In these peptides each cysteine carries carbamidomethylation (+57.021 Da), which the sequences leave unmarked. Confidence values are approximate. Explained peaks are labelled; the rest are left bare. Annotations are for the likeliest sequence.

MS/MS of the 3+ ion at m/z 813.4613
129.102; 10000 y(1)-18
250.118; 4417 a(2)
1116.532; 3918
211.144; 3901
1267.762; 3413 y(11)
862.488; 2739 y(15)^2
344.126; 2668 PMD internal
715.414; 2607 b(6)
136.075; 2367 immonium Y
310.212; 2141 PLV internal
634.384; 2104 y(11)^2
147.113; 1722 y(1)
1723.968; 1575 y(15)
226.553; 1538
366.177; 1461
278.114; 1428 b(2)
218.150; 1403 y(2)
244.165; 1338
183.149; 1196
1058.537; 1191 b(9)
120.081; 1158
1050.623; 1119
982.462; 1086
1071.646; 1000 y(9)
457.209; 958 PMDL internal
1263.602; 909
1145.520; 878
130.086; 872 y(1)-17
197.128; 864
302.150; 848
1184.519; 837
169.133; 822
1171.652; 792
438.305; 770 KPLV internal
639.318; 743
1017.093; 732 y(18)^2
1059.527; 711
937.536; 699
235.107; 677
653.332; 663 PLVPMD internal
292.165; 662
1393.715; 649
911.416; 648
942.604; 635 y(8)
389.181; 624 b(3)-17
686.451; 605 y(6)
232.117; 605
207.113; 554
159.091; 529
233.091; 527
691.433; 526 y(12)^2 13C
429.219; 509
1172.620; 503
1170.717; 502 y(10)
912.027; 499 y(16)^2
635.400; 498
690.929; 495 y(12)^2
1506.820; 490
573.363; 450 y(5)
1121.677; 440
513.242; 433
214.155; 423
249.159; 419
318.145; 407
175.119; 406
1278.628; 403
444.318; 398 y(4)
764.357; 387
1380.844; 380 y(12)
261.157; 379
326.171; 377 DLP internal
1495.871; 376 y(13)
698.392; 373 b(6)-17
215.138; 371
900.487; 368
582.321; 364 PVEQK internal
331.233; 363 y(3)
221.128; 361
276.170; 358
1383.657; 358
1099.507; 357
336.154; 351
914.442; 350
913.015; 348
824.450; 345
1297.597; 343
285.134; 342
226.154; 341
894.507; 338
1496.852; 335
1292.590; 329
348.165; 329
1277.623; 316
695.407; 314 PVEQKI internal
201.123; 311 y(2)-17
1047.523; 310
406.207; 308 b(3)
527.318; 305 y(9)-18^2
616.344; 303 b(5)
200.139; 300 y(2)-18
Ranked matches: {"NYKPLVPMDLPVEQKIELIAK": "very strong, 99%"}
Formula: C113H188N26O31S
Monoisotopic mass: 2437.3655 Da
Mass error: -1.4 ppm
Intensity explained: 56%
Bond coverage: 16 of 20
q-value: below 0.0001
Taxon: Fervidobacterium pennivorans
Precursor neutral mass: 2437.362 Da
Specificity: one end was not made by the enzyme
Residues whose order the peaks leave open: N1-Y2, P4-L5, P7-M8, Q14-K15

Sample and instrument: The origin of the sample is Fervidobacterium pennivorans DSM 9078. Experimental condition: strain: DSM 9078; genome: CP003260. The proteins were cleaved with trypsin. The mass spectrometer used for acquisition was Orbitrap Exploris 480.